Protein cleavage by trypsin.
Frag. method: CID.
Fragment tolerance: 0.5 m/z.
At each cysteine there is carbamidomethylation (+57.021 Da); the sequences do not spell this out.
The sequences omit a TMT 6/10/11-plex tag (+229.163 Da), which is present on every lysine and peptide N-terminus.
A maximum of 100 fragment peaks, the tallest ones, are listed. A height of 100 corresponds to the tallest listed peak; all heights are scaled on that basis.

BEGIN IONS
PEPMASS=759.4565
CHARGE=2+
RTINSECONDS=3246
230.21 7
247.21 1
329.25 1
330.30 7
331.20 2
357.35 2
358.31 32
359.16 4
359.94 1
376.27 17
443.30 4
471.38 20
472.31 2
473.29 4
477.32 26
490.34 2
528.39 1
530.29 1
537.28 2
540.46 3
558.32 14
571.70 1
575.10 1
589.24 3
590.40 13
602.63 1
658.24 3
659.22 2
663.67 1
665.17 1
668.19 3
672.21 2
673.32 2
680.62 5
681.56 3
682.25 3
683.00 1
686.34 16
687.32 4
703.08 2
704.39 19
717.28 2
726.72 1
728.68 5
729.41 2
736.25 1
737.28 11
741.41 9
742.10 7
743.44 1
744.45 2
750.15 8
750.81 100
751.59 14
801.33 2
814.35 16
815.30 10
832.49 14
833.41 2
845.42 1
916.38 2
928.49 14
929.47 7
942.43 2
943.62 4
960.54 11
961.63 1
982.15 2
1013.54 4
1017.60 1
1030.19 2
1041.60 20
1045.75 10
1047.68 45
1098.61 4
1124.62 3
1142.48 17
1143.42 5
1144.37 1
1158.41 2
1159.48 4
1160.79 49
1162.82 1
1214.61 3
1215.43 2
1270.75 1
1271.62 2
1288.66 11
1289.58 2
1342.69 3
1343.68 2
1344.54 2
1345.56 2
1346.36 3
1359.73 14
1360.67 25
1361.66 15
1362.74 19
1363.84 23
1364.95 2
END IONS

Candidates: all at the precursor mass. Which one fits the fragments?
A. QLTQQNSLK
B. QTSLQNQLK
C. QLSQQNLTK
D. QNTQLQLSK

Option C: QLSQQNLTK. Count the b and y ions that match: 8 for A, 6 for B, 16 for C and 9 for D.

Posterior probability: 99%
Matched peaks: 376.27 y_1; 477.32 y_2; 590.40 y_3; 704.39 y_4; 832.49 y_5; 960.54 y_6; 1047.68 y_7; 1160.79 y_8; 358.31 b_1; 471.38 b_2; 558.32 b_3; 686.34 b_4; 814.35 b_5; 928.49 b_6; 1041.60 b_7; 1142.48 b_8; 943.62 y_6-NH3; 540.46 b_3-H2O; 1124.62 b_8-H2O; 330.30 a_1; 443.30 a_2; 1013.54 a_7; 750.81 precursor-H2O++; 472.31 b_2 isotope; 815.30 b_5 isotope; 833.41 y_5 isotope; 929.47 b_6 isotope; 961.63 y_6 isotope; 1143.42 b_8 isotope